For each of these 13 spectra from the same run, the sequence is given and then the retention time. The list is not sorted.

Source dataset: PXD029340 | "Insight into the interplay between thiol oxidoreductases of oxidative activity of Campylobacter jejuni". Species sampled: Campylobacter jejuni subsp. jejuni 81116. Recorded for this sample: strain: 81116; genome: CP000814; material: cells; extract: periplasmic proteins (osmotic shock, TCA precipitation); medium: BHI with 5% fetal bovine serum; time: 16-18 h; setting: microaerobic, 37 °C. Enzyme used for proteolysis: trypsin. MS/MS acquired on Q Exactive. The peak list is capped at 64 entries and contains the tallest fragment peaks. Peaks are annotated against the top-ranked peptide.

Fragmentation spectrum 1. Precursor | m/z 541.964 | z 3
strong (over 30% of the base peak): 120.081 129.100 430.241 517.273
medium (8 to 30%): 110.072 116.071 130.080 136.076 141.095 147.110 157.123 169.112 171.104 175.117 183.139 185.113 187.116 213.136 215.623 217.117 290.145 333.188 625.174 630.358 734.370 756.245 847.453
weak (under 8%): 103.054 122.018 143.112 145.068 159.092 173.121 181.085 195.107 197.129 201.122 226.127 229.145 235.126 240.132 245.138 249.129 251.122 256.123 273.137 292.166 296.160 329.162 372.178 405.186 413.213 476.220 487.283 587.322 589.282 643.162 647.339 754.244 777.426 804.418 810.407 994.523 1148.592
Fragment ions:
120.081 Imm-F
136.076 Imm-Y
175.117 y1
201.122 internal-LS
215.623 y4^2
292.166 internal-YK
333.188 y3
372.178 internal-EEL
413.213 y4-NH3
430.241 y4
517.273 y5
587.322 b5-H2O
630.358 y6
734.370 b6
777.426 y7
847.453 b7
994.523 b8
1148.592 y10
Call: AIYKEELFLSPASR (0.99)
RT (min): 85.9

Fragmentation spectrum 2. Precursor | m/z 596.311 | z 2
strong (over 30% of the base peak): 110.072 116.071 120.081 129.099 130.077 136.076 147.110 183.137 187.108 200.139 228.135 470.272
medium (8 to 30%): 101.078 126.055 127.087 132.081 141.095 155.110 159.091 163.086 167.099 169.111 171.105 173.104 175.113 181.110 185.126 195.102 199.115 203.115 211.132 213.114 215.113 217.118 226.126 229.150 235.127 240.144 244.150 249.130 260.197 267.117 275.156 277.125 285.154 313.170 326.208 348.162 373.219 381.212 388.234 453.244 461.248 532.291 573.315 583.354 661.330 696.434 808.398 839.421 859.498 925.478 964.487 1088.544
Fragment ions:
120.081 Imm-F
147.110 y1
159.091 Imm-W
200.139 a2
228.135 b2
285.154 b3
461.248 y3
532.291 y4
661.330 y5
808.398 y6
964.487 y8
Call: NLGVFEAWQK (0.99)
RT (min): 106.0

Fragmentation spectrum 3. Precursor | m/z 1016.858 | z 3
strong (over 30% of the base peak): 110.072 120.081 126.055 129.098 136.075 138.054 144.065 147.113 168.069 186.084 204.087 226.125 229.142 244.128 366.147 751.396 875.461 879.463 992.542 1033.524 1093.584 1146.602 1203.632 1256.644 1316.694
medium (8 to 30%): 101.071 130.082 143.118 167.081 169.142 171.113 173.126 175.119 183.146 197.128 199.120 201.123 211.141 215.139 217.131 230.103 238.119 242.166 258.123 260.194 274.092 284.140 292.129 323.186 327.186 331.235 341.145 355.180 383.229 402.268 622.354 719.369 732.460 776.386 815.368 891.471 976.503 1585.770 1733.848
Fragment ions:
101.071 Imm-Q
120.081 Imm-F
136.075 Imm-Y
147.113 y1
260.194 y2
292.129 internal-FGS
331.235 y3
402.268 y4
622.354 y6
719.369 b6
751.396 y7
776.386 b7
875.461 b8
879.463 y8
976.503 b9
992.542 y9
1033.524 b10
1093.584 y10
1146.602 b11
1203.632 b12
1256.644 y11
1585.770 y15
Call: KAYNELGVTGIGIFGSGQYTIQEGYAALK (0.99)
RT (min): 142.4

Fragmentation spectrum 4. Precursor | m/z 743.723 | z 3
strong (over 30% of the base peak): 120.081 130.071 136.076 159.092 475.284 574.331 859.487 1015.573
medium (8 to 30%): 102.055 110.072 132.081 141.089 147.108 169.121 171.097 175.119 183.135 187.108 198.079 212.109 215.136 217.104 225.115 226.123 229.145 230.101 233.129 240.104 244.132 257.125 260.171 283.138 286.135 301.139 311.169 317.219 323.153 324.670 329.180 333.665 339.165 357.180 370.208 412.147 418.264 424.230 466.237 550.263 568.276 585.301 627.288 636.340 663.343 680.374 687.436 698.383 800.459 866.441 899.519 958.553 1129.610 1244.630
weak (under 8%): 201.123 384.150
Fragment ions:
159.092 Imm-W
201.123 y4-NH3^2
229.145 y5-H2O^2
257.125 b2
311.169 internal-LNT-H2O
317.219 y3
329.180 internal-LNT
370.208 b3
418.264 y4
466.237 b4-H2O
475.284 y5
568.276 b5-NH3
585.301 b5
680.374 b6-H2O
687.436 y7
698.383 b6
859.487 y9
866.441 b7-H2O
958.553 y10
1015.573 y11
1129.610 y12
1244.630 y13
Call: QQLNTIWTDNGVDGLVGTGIK (0.99)
RT (min): 127.0

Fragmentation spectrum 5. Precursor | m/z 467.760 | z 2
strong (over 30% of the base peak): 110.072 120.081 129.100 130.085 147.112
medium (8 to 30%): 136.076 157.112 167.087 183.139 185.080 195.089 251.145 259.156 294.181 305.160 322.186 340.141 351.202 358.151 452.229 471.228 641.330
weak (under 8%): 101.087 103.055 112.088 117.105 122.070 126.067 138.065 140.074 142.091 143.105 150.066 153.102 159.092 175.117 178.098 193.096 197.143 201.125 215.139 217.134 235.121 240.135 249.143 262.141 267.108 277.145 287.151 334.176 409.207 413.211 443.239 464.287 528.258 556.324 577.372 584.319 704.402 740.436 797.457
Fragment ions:
110.072 Imm-H
120.081 Imm-F
129.100 y1-H2O
130.085 y1-NH3
136.076 Imm-Y
147.112 y1
195.089 b2
294.181 y2
334.176 y3-NH3
340.141 b3-H2O
351.202 y3
358.151 b3
443.239 a4
464.287 y4
471.228 b4
556.324 a5
577.372 y5
584.319 b5
641.330 b6
740.436 y6
797.457 y7
Call: HGYLLGFK (0.99)
RT (min): 68.5

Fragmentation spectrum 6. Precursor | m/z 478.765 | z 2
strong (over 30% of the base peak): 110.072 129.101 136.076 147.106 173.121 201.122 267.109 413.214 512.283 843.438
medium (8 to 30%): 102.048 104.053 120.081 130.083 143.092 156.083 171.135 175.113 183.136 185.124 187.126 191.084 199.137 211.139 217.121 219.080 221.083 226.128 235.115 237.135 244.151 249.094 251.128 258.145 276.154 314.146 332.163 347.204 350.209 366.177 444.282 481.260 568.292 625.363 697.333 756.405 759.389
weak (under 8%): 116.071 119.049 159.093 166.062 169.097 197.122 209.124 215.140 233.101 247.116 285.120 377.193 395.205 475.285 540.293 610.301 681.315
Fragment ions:
104.053 Imm-M
110.072 Imm-H
129.101 y1-H2O
201.122 b2
258.145 y2-H2O
276.154 y2
332.163 b3
366.177 internal-VHE
395.205 y3-H2O
413.214 y3
481.260 internal-MIVH
512.283 y4
625.363 y5
756.405 y6
843.438 y7
Call: ISMIVHEK (0.99)
RT (min): 37.5

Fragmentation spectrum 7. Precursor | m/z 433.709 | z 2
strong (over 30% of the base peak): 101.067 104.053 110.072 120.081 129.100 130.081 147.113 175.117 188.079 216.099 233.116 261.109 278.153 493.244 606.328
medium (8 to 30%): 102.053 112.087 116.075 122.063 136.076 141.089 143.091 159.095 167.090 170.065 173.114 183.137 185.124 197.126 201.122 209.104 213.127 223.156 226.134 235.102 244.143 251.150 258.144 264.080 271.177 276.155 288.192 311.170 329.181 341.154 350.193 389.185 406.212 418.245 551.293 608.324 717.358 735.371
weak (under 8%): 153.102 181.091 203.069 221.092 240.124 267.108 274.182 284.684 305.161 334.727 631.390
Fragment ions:
104.053 Imm-M
147.113 y1
278.153 y2
311.170 internal-ISQ-H2O
329.181 internal-ISQ
389.185 y3-NH3
406.212 y3
493.244 y4
606.328 y5
717.358 y6-H2O
735.371 y6
Call: MEISQMK (0.95)
RT (min): 40.6

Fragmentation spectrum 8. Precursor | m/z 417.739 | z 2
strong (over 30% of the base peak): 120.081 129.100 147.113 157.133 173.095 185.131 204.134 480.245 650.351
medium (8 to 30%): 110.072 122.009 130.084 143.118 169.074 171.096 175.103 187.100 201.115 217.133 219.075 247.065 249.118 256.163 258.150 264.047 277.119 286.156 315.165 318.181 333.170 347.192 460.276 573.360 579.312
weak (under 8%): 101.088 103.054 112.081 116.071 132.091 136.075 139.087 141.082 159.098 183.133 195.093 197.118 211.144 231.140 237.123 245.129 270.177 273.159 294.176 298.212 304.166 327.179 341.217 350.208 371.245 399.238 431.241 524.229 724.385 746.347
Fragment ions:
120.081 Imm-F
147.113 y1
157.133 a2
185.131 b2
204.134 y2
256.163 b3
277.119 internal-FE
315.165 y3-H2O
318.181 internal-AVF
480.245 y4
579.312 y5
650.351 y6
Call: ALAVFEGK (0.99)
RT (min): 62.1

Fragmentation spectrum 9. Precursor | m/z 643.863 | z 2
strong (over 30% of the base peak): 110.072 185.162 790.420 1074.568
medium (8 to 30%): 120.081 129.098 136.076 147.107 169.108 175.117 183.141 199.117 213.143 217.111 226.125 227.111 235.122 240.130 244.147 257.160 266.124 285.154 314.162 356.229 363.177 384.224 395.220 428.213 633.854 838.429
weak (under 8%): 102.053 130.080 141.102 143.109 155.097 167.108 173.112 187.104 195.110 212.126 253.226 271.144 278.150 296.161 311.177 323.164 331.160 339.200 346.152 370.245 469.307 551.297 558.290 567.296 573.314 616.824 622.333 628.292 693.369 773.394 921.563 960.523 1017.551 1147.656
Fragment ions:
120.081 Imm-F
175.117 y1
185.162 a2
285.154 internal-IGGG
339.200 internal-GLPA
356.229 a5
384.224 b5
551.297 y5
622.333 y6
693.369 y7
773.394 y8-NH3
790.420 y8
960.523 y10
1017.551 y11
1074.568 y12
Call: VIGGGLPAAAFASR (0.99)
RT (min): 92.5

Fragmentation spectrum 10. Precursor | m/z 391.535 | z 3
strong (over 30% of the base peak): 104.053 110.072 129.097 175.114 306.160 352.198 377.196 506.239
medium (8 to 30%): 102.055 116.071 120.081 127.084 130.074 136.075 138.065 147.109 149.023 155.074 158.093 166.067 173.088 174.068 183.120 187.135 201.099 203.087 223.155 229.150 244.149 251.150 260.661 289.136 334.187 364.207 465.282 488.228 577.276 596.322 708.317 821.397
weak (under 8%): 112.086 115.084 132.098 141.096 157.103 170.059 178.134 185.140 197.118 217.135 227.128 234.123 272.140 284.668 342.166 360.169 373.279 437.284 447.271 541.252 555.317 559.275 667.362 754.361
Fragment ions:
102.055 Imm-E
104.053 Imm-M
110.072 Imm-H
112.086 Imm-R-NH3
158.093 y1-NH3
223.155 internal-LH-CO
251.150 internal-LH
306.160 y2
334.187 b6^2
352.198 b3
360.169 y3-NH3
377.196 y3
437.284 a4
447.271 b4-H2O
465.282 b4
488.228 y4-H2O
506.239 y4
577.276 y5
596.322 b5
667.362 b6
708.317 y6
821.397 y7
Call: TLHIMAEAMR (0.99)
RT (min): 63.8

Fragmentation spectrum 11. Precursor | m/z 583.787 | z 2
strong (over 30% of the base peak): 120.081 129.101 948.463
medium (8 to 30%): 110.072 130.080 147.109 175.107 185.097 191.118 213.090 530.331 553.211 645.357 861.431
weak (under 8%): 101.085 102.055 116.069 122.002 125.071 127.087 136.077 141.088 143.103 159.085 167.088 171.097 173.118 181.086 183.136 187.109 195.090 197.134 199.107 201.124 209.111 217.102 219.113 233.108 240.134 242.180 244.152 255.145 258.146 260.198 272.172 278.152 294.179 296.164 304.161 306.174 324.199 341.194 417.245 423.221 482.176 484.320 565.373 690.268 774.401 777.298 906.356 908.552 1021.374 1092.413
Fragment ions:
102.055 Imm-E
120.081 Imm-F
191.118 a2
219.113 b2
278.152 a3
304.161 y2
417.245 y3
530.331 y4
645.357 y5
774.401 y6
861.431 y7
948.463 y8
Call: AFSSEDLIER (0.99)
RT (min): 73.8

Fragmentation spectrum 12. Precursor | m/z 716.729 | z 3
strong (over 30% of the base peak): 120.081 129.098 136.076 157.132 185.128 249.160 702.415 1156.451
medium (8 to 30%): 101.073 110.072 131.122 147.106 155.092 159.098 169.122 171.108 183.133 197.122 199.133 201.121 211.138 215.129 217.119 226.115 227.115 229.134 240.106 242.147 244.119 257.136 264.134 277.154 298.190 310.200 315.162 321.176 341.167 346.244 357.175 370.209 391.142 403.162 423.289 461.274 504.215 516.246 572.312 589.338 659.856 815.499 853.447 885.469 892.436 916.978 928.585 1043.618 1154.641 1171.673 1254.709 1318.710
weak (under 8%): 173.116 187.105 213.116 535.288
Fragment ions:
136.076 Imm-Y
157.132 a2
185.128 b2
346.244 y3
357.175 internal-QDL
370.209 internal-IQQ
461.274 y4
504.215 internal-IM[Oxidation]QD
572.312 y5-NH3
589.338 y5
659.856 y11^2
702.415 y6
815.499 y7
853.447 y14-NH3^2
916.978 y15-H2O^2
928.585 y8
1043.618 y9
1154.641 y10-NH3
1171.673 y10
1254.709 y11-CH4SO
1318.710 y11
Call: ALIQQYIM[Oxidation]QDLILQDAKK (0.85); else ALLQQYIM[Oxidation]QDLILQDAKK (0.10)
Mass alone cannot separate the I and L versions.
RT (min): 118.1

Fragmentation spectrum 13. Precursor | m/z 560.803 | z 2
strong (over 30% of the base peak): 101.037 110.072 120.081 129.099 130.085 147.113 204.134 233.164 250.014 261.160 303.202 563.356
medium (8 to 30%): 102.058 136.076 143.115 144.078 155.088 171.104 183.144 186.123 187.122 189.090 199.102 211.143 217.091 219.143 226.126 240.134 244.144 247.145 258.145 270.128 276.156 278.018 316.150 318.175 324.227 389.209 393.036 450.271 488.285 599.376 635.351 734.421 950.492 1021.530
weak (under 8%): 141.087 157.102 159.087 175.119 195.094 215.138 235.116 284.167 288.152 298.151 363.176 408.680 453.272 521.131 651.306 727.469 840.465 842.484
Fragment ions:
120.081 Imm-F
130.085 y1-NH3
147.113 y1
240.134 b3-H2O
258.145 b3
261.160 y2
316.150 internal-SEV
318.175 y3
389.209 y4
488.285 y5
635.351 y6
734.421 y7
950.492 y9
1021.530 y10
Call: VASEVFVAGNK (0.99)
RT (min): 51.2